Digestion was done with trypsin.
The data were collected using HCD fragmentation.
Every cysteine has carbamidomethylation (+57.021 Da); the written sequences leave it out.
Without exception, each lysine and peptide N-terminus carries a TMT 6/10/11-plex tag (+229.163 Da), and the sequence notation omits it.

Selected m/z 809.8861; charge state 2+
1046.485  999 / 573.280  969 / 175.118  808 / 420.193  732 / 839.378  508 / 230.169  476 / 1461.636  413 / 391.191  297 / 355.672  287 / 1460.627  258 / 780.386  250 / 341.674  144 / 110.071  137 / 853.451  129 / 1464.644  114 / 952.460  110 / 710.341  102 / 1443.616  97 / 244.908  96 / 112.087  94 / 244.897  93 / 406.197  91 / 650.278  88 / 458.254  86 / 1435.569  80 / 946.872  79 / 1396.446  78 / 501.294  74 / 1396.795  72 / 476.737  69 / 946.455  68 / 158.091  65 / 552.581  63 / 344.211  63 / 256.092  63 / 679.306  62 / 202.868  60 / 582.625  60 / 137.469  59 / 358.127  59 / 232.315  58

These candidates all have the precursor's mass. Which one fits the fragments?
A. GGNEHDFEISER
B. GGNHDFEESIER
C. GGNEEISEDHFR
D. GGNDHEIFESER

D.

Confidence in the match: very high
Marked peaks: y(1) (175.12), y(3) (391.19), y(6) (780.39), y(8) (1046.49), b(2) (344.21), b(3) (458.25), b(4) (573.28), b(5) (710.34), b(6) (839.38), b(6) 2+ (420.19), b(7) (952.46), b(7) 2+ (476.74), y(1)-NH3 (158.09), y(5)-NH3 (650.28), imm H (110.07), imm R-NH3 (112.09), tag ion (230.17)